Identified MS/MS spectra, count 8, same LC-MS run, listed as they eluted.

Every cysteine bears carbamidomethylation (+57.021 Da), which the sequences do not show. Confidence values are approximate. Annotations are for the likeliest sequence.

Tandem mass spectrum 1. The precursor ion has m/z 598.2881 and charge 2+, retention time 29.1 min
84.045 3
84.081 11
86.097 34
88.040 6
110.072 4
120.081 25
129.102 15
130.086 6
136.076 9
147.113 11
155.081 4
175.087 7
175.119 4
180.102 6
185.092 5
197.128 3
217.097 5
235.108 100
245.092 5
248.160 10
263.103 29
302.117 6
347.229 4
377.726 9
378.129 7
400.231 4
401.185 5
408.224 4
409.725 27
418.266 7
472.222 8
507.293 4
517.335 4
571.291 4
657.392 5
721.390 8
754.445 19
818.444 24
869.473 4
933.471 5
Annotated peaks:
147.113  y1
248.160  y2
347.229  y3
418.266  y4
517.335  y5
721.390  y7
818.444  y8
409.725  y8++
933.471  y9
263.103  b2
378.129  b3
129.102  y1-H2O
130.086  y1-NH3
657.392  y7-CH4SO
754.445  y8-CH4SO
377.726  y8-CH4SO++
869.473  y9-CH4SO
245.092  b2-H2O
88.040  a1
235.108  a2
155.081  internal PG
302.117  internal PGM(+15.99)
401.185  internal PGM(+15.99)V
472.222  internal PGM(+15.99)VA
571.291  internal PGM(+15.99)VAV
84.081  Imm-K-NH3
120.081  Imm-F
Top candidate: DFDPGM(+15.99)VAVTK
Conf.: 99%
Molecular formula: C52H82N12O18S; Protein: Copper amine oxidase-like domain-containing protein (Cthe_1912, A3DGQ2); Protein's organism: Acetivibrio thermocellus

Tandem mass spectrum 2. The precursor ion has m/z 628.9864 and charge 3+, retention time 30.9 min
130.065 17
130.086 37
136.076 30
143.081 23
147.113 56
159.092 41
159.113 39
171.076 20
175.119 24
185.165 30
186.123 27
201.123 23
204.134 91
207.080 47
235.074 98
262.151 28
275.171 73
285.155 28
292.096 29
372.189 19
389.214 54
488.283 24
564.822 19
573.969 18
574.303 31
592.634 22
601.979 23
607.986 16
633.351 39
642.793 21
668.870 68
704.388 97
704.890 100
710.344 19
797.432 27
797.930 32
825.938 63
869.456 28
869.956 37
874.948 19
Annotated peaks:
147.113  y1
204.134  y2
275.171  y3
389.214  y4
488.283  y5
564.822  y10++
633.351  y11++
668.870  y12++
704.388  y13++
797.432  y14++
825.938  y15++
869.456  y16++
235.074  b2
292.096  b3
642.793  b11++
130.086  y1-NH3
186.123  y2-H2O
372.189  y4-NH3
171.076  b2-CH4SO
207.080  a2
143.081  internal AA
285.155  internal VNA
159.092  Imm-W
704.890  y13++ isotope
797.930  y14++ isotope
869.956  y16++ isotope
Top candidate: M(+15.99)SGWAAHRIEEIVNAGK
Conf.: 99%
Molecular formula: C81H129N25O25S; Protein: Citrate synthase (Cthe_3027, A3DJU4); Protein's organism: Acetivibrio thermocellus

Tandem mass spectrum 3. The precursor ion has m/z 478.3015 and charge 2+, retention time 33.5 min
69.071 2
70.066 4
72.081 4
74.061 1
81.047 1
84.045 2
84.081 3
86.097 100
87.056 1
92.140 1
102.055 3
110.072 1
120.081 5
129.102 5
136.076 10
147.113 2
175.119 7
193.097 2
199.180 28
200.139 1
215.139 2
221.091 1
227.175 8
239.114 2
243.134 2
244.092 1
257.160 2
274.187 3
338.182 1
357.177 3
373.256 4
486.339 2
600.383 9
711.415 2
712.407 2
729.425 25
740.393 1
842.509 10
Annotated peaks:
175.119  y1
274.187  y2
373.256  y3
486.339  y4
600.383  y5
729.425  y6
842.509  y7
227.175  b2
257.160  y2-NH3
711.415  y6-H2O
199.180  a2
215.139  internal LE-CO
243.134  internal LE
244.092  internal EN
357.177  internal LEN
72.081  Imm-V
84.045  Imm-E-H2O
86.097  Imm-L/I
87.056  Imm-N
102.055  Imm-E
Top candidate: ILENLVVR
Conf.: 99%
Molecular formula: C43H78N12O12; Protein: Aspartate--tRNA(Asp/Asn) ligase (aspS, O26328); Protein's organism: Methanothermobacter thermautotrophicus

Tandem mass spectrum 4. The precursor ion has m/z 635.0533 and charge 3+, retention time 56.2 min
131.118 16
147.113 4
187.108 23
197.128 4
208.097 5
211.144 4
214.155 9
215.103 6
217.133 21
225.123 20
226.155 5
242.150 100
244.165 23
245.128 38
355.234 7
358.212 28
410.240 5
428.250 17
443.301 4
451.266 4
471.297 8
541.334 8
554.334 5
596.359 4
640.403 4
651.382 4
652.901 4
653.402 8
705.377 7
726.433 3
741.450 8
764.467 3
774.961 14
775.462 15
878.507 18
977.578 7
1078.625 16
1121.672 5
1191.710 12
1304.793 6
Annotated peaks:
147.113  y1
244.165  y2
428.250  y4
541.334  y5
640.403  y6
741.450  y7
878.507  y8
977.578  y9
1078.625  y10
1191.710  y11
596.359  y11++
1304.793  y12
652.901  y12++
726.433  y13++
774.961  y14++
242.150  b2
355.234  b3
226.155  y2-H2O
410.240  y4-H2O
225.123  b2-NH3
214.155  a2
211.144  internal IP
217.133  internal PF-CO
245.128  internal PF
358.212  internal IPF
451.266  internal LTVH
471.297  internal IPFI
775.462  y14++ isotope
Top candidate: IQIPFILTVHTVLPSPK
Conf.: 99%
Molecular formula: C92H151N21O22; Protein: Glycosyl transferase group 1 (Cthe_3114, A3DK30); Protein's organism: Acetivibrio thermocellus

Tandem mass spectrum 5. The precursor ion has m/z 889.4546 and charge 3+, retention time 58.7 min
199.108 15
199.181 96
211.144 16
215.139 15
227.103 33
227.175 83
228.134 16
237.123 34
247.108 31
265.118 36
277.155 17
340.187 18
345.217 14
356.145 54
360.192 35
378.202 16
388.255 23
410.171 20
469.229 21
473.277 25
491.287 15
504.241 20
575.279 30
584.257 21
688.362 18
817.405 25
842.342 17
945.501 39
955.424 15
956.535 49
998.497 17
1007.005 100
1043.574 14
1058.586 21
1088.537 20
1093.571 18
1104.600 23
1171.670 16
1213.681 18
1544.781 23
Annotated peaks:
504.241  y4
575.279  y5
688.362  y6
817.405  y7
945.501  y8
1058.586  y9
1171.670  y10
1544.781  y13
1007.005  y17++
1088.537  y18++
227.175  b2
491.287  b4
998.497  y17-NH3++
473.277  b4-H2O
199.181  a2
199.108  internal PE-CO
227.103  internal PE
237.123  internal YT-CO
247.108  internal YT-H2O
265.118  internal YT
277.155  internal LY
356.145  internal PEE
360.192  internal LYT-H2O
378.202  internal LYT
469.229  internal PEEI
584.257  internal PEEID
Top candidate: LLYTYPEEIDEELIKEIANNEK
Conf.: 99%
Molecular formula: C120H188N26O42; Protein: Ribosomal protein uS12 methylthiotransferase RimO (rimO, A3DDZ7); Protein's organism: Acetivibrio thermocellus

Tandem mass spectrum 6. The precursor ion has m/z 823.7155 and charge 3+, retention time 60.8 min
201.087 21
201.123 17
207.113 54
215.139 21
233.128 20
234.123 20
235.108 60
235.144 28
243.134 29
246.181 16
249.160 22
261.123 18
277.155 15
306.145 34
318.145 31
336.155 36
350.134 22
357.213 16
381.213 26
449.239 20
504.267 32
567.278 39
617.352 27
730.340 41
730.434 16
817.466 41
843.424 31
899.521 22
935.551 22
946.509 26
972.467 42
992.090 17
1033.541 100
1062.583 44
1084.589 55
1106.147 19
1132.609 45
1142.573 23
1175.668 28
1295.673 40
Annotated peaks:
381.213  y3
567.278  y5
730.340  y6
843.424  y7
972.467  y8
1142.573  y10
235.108  b2
306.145  b3
201.123  y2-NH3
207.113  a2
350.134  internal YGE
Top candidate: AYAEPYCTLEEGIELYGEYAK
Conf.: 90%
Molecular formula: C112H161N23O38S; Protein: Extracellular solute-binding protein family 1 (Cst_c04690, L7VLV4); Protein's organism: Thermoclostridium stercorarium

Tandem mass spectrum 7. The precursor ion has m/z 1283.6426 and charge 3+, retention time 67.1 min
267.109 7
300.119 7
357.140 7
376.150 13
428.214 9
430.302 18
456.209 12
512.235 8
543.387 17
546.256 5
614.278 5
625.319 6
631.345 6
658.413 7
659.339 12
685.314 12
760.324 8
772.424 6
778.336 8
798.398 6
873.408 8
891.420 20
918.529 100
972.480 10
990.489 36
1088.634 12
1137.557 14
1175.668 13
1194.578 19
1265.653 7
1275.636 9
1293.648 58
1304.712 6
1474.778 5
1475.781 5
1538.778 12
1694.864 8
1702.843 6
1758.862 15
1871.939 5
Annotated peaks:
430.302  y4
543.387  y5
658.413  y6
918.529  y8
1088.634  y10
1175.668  y11
1304.712  y12
1538.778  y14
1758.862  y16
1871.939  y17
267.109  b2
778.336  b7
891.420  b8
990.489  b9
1137.557  b10
1194.578  b11
1293.648  b12
1474.778  y14-CH4SO
1694.864  y16-CH4SO
760.324  b7-H2O
873.408  b8-H2O
972.480  b9-H2O
1275.636  b12-H2O
1265.653  a12
300.119  internal PDS
357.140  internal PDSG
376.150  internal PYD
456.209  internal PDSGV
512.235  internal PVEAD
546.256  internal PYDLG
625.319  internal PVEADL
659.339  internal PYDLGL
1475.781  y14-CH4SO isotope
Top candidate: EHPVEADLVFGVPDSGVSAALGYSM(+15.99)ESGIPYDLGLIK
Conf.: 90%
Molecular formula: C173H266N40O57S; Protein: Amidophosphoribosyltransferase (purF, A3DEV2); Protein's organism: Acetivibrio thermocellus

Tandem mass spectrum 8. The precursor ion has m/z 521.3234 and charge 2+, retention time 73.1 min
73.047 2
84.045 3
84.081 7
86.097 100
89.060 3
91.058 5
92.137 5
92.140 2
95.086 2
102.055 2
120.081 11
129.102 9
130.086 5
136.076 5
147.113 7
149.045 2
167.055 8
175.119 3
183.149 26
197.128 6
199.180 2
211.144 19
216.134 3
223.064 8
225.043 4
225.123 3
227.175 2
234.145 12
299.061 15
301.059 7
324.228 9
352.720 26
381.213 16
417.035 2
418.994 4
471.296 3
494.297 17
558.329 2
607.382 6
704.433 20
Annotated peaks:
147.113  y1
234.145  y2
381.213  y3
494.297  y4
607.382  y5
704.433  y6
352.720  y6++
225.123  b2
129.102  y1-H2O
130.086  y1-NH3
216.134  y2-H2O
84.045  a1
197.128  a2
183.149  internal LP-CO
199.180  internal LL-CO
211.144  internal LP
227.175  internal LL
324.228  internal LLP
471.296  internal PIIF
558.329  internal PIIFS
84.081  Imm-K-NH3
86.097  Imm-L/I
120.081  Imm-F
Top candidate: (-17.03)-QLLPIIFSK
Conf.: 99%
Molecular formula: C52H84N10O12; Protein: Nitrite and sulphite reductase 4Fe-4S region (Cthe_2541, A3DIG4); Protein's organism: Acetivibrio thermocellus

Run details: A cellulose-degrading, methane-producing microbial consortium (SEM1b) enriched from a biogas reactor was grown on spruce cellulose and sampled over its life cycle at eight time points in triplicate flasks. Metaproteomics, with metatranscriptomics and metabolomics, was used to estimate absolute protein and RNA levels and protein-to-RNA ratios per population over time. Sample details: organism: SEM1b microbial consortium (Ruminiclostridium thermocellum, Coprothermobacter proteolyticus, Methanothermobacter thermautotrophicus and others); material: cells from culture; medium: spruce cellulose medium; time: 23 h. Digestion of the proteins employed trypsin. Instrument: Q Exactive (fragmentation by HCD).